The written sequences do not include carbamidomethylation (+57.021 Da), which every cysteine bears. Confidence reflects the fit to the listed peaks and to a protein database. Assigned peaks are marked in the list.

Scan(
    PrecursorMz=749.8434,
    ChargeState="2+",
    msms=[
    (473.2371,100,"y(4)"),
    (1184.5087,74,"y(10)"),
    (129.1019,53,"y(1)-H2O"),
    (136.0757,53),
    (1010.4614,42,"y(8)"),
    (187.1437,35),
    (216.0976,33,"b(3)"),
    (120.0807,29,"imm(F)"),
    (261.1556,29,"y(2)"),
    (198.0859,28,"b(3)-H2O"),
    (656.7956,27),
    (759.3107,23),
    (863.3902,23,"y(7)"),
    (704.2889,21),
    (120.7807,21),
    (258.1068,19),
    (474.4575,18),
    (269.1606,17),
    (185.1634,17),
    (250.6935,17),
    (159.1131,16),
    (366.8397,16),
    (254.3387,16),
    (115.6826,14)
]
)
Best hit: AGSVSSFEFNPDNK (probable)
Formula: C65H95N17O24 | Mass error: -0.9 ppm | Matched intensity: 56% | Bonds covered: 6 of 13 | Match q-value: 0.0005 | From protein: 6-phosphogluconolactonase, cycloisomerase 2 family (SAMN05444388_102229, A0A1M5IS92) | Location: 86-99 | Specificity: one end was not made by the enzyme

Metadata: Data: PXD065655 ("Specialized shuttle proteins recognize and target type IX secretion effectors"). Sample origin: Flavobacterium johnsoniae. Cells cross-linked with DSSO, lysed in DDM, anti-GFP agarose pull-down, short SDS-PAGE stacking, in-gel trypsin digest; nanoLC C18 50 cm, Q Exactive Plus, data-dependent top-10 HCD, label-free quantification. The sample: strain: CJ1827 (streptomycin-resistant derivative of ATCC 17061); material: cell lysate; medium: Casitone Yeast Extract (CYE); extract: anti-GFP co-immunoprecipitation after DSSO cross-linking. The digesting enzyme was trypsin. Tandem mass spectra were obtained on Q Exactive Plus. Fragments with a clear isotope pattern were recalculated as singly charged ions.